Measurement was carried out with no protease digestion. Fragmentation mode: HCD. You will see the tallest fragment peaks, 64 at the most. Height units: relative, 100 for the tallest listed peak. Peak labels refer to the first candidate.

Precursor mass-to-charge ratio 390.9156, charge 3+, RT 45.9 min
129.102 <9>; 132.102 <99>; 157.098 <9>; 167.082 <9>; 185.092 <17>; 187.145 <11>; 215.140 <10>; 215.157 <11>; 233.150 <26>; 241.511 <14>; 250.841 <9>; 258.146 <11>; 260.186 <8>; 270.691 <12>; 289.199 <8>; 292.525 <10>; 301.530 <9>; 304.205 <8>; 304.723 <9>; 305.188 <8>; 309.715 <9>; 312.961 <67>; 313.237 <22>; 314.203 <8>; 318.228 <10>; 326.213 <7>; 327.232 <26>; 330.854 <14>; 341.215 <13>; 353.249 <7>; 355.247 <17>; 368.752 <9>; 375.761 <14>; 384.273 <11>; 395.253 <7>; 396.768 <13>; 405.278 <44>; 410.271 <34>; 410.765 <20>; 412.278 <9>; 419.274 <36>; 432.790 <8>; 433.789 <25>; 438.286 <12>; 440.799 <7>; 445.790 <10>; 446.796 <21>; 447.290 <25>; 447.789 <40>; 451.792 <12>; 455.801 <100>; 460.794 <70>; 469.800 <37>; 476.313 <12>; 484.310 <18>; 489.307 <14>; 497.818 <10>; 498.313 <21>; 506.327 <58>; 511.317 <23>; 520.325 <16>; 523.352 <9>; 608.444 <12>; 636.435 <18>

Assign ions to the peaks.
y1 +L	132.102
y2 +T	233.150
b3 +RVR	412.278
b4^2+ +K	270.691
b5^2+ +L	327.232
b6^2+ +P	375.761
b7^2+ +S	419.274
b8^2+ +T	469.800
b9^2+ +T	520.325
y2-H2O	215.140
b3-NH3	395.253
b4-NH3	523.352
b5-NH3	636.435
b5-H2O^2+	318.228
b7-H2O^2+	410.271
b7-NH3^2+	410.765
b8-H2O^2+	460.794
b9-H2O^2+	511.317
internal-VRK	384.273

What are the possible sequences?
* RVRKLPSTTL	99%